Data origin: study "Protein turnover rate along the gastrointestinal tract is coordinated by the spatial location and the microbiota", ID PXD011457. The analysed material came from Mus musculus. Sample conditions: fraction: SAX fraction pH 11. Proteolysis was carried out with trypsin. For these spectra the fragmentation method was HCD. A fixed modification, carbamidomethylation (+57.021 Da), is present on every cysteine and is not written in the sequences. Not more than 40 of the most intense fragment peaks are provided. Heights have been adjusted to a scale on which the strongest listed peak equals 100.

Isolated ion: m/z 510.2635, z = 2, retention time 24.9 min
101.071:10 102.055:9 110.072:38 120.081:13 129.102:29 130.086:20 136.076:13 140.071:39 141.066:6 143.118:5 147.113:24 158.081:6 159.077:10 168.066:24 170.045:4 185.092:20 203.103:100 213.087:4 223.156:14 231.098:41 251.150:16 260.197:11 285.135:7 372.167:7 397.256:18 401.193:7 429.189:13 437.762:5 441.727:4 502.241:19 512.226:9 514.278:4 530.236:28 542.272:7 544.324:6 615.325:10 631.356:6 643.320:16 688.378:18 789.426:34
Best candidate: TETGSFHIK (99%)
Chemical formula: C45H70N12O15; Mass error: +4.0 ppm; Explained intensity: 66%; Bonds covered: 7 of 8; Protein: Integrin beta-4 (Itgb4, A2A863); Protein's organism: Mus musculus; Residues whose order the peaks leave open: T1-E2
Fragment assignments: Imm-E 102.055 | Imm-H 110.072 | Imm-F 120.081 | y1-H2O 129.102 | y1-NH3 130.086 | int. TG-H2O 141.066 | y1 147.113 | int. TG 159.077 | a2 203.103 | b2-H2O 213.087 | int. HI-CO 223.156 | b2 231.098 | int. HI 251.150 | y2 260.197 | int. FH 285.135 | int. SFH 372.167 | y3 397.256 | int. GSFH 429.189 | y4 544.324 | y5 631.356 | y6 688.378 | y7 789.426